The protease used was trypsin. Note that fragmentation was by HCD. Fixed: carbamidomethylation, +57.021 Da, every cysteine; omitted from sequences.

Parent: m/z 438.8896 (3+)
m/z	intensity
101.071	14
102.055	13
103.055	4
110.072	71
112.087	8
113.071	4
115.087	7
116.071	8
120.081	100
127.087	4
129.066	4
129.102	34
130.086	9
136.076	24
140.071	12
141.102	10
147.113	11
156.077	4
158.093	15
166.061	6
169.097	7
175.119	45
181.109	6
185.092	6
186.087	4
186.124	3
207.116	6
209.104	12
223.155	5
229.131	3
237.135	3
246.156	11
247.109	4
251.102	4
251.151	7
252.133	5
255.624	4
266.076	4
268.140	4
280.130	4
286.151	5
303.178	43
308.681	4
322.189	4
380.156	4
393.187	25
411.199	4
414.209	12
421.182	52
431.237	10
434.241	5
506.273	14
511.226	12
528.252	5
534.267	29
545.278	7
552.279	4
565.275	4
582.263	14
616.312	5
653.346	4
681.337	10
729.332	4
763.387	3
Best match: ETAHLFANQGAR, 99%
Calculated mass: 1313.6476 Da
Mass error: -0.5 ppm
Intensity explained: 64%
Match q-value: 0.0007
Measured neutral mass: 1313.647 Da
Residues whose order the peaks leave open: E1-L5
Explained peaks: immonium Q at 101.071, a1 at 102.055, immonium H at 110.072, immonium R-NH3 at 112.087, immonium F at 120.081, internal GA at 129.066, y1-NH3 at 158.093, y1 at 175.119, internal AH-CO at 181.109, internal AN at 186.087, internal AH at 209.104, internal HL-CO at 223.155, y2-NH3 at 229.131, y2 at 246.156, internal HL at 251.151, y3-NH3 at 286.151, y3 at 303.178, internal AHL at 322.189, y4-NH3 at 414.209, b4-H2O at 421.182, y4 at 431.237, y5-NH3 at 528.252, b5-H2O at 534.267, y5 at 545.278, b5 at 552.279, y6 at 616.312, b6-H2O at 681.337, y7 at 763.387